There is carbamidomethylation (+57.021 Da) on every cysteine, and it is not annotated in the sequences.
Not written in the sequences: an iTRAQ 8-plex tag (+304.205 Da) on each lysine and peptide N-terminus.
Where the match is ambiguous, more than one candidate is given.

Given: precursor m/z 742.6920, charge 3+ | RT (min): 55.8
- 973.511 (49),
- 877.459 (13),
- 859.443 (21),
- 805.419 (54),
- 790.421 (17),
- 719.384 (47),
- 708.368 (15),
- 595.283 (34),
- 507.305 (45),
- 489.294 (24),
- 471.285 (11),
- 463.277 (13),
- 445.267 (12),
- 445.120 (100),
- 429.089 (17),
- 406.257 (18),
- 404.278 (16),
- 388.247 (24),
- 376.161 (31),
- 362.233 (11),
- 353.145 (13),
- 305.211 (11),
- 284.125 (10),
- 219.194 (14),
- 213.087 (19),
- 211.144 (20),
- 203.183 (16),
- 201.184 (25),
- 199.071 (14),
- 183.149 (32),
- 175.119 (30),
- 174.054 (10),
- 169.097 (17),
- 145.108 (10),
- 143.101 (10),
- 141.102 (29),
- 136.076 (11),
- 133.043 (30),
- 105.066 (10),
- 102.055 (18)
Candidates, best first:
  TTPDASESCPAPLTTW[Dioxidation]R, highly likely, 90%
Chemical formula: C87[13C]7H148N25[15N]O34S
Error: -1.6 ppm
Intensity explained: 63%
Bond coverage: 10 of 16
Observed mass: 2225.054 Da
Residues the ladder does not order: P3-D4, E7-C9, P10-A11, T14-W16
What each peak is:
  102.055 imm(E)
  133.043 imm(C(cam))
  141.102 int. PA-CO
  169.097 int. PA
  175.119 y1
  183.149 int. PL-CO
  211.144 int. PL
  213.087 int. PD
  284.125 int. PDA
  305.211 tag ion
  376.161 y2-NH3
  406.257 b1
  489.294 b2-H2O
  507.305 b2
  595.283 y4
  708.368 y5
  719.384 b4
  790.421 b5
  805.419 y6
  859.443 b6-H2O
  877.459 b6
  973.511 y8

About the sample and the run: Sample origin: Rattus rattus. Sample conditions: material: INS-1E insulinoma cells; strain: INS-1E. The protease used was trypsin. Which instrument and fragmentation? LTQ Orbitrap Velos and HCD.